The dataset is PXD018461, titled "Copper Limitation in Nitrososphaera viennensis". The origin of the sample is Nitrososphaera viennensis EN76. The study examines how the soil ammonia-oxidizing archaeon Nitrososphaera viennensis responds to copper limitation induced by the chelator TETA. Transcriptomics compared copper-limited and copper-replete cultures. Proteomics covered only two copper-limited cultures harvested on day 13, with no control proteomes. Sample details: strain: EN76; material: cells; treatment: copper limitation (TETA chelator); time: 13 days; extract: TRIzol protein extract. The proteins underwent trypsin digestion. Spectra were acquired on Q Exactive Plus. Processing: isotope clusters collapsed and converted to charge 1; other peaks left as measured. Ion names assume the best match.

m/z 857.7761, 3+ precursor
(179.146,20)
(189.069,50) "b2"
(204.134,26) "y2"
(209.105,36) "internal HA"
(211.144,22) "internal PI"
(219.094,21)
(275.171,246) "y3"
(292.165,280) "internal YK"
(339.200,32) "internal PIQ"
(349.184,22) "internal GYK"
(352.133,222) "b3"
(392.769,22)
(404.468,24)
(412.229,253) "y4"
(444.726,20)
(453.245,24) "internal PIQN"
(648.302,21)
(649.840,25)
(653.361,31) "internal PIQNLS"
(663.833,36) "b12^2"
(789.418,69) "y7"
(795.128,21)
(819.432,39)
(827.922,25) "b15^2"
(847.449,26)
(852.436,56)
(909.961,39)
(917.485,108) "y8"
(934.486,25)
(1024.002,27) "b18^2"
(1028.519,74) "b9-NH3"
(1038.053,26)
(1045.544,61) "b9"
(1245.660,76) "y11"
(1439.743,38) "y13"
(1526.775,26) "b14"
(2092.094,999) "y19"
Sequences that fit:
  MGYKPIQNLSGHSLQQYTIHAGK	99%
Elemental formula: C114H179N33O33S | Calculated monoisotopic mass: 2570.3064 Da | Intensity explained: 88% | Backbone bonds with an ion: 13 of 22 | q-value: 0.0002 | Protein's organism: Nitrososphaera viennensis | Precursor neutral mass: 2570.306 Da | Stretches of unproven order: M1-G2, P5-L9, G11-H12, S13-L14, Y17-T18, G22-K23